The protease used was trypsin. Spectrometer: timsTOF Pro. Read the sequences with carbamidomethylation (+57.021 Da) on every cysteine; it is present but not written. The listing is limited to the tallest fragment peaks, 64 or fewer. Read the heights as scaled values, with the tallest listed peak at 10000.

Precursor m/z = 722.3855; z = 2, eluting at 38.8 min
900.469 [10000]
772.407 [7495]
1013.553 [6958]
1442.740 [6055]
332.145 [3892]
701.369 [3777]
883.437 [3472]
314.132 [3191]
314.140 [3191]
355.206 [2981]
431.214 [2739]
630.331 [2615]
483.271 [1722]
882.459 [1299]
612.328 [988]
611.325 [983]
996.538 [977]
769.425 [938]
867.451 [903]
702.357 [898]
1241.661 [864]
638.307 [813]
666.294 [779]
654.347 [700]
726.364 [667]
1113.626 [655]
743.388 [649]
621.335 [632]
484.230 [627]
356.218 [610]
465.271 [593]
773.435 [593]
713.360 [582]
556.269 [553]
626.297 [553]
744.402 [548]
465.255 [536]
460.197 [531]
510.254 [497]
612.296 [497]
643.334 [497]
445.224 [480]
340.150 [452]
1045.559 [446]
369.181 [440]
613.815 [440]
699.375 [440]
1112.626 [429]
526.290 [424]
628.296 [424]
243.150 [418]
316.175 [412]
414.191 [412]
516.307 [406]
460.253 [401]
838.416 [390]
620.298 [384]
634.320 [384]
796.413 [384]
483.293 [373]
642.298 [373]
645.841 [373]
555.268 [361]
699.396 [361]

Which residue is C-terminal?
The residue is lysine (K).

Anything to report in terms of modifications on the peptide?
No modifications to list.

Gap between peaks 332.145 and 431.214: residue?
For a gap of 99.069, the match is valine (V), with residue mass 99.068.

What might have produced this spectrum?
TTEVIQAAFQHAK
Match confidence: 99%
Not ruled out: none

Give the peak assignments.
314.132 -> b3-H2O, 332.145 -> b3, 355.206 -> y3, 431.214 -> b4, 465.255 -> y4-H2O, 483.271 -> y4, 484.230 -> AFQH internal, 526.290 -> b5-H2O, 612.328 -> y11-H2O 2+, 613.815 -> b11 2+, 621.335 -> y11 2+, 630.331 -> y5, 654.347 -> b6-H2O, 701.369 -> y6, 726.364 -> b7-NH3, 743.388 -> b7, 772.407 -> y7, 796.413 -> b8-H2O, 883.437 -> y8-NH3, 900.469 -> y8, 996.538 -> y9-NH3, 1013.553 -> y9, 1112.626 -> y10, 1241.661 -> y11